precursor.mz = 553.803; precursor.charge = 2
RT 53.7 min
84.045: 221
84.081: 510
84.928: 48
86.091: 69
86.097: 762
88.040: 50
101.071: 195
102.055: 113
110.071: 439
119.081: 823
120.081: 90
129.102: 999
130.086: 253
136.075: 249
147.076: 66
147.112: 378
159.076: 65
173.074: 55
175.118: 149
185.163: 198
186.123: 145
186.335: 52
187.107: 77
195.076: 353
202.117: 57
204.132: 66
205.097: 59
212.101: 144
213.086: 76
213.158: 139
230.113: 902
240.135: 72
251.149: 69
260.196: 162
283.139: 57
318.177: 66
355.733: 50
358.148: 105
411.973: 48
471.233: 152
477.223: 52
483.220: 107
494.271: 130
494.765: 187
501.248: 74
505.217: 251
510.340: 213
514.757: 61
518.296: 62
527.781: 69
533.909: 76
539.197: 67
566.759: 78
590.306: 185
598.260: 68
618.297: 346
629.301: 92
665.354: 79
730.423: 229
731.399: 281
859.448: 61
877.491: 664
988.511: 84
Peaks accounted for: y1 147.112, y2 260.196, y4 510.340, y6 730.423, y7 877.491, b2 230.113, y1-H2O 129.102, y1-NH3 130.086, y8-NH3^2 494.765, b2-H2O 212.101, b2-NH3 213.086, a2 202.117, FG internal 205.097, HI internal 251.149, GYH internal 358.148, GYHI internal 471.233, FGYH internal 505.217, immonium Q-NH3 84.045, immonium K-NH3 84.081, immonium L/I 86.097, immonium Q 101.071, immonium H 110.071, immonium F 120.081, immonium Y 136.075
Likeliest peptide: TQFGYHIIK, probability 99%
Theoretical neutral mass: 1105.5920 Da
Backbone bonds with an ion: 5 of 8
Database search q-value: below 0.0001
Species: Bacillus atrophaeus
Precursor neutral mass: 1105.591 Da
Residues whose order the peaks leave open: T1-Q2, G4-Y5, H6-I7

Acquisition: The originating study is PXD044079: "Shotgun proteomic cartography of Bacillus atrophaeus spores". Material from Bacillus atrophaeus ATCC 9372 was analysed. Spore proteins briefly migrated on SDS-PAGE, excised as a single band, trypsin digested, and analysed by LC-MS/MS on a Q Exactive HF. Conditions of this sample: strain: ATCC 9372; material: spores; extract: SDS-PAGE single band, trypsin digest. Enzyme used for proteolysis: trypsin. Instrument for these spectra: Q Exactive HF.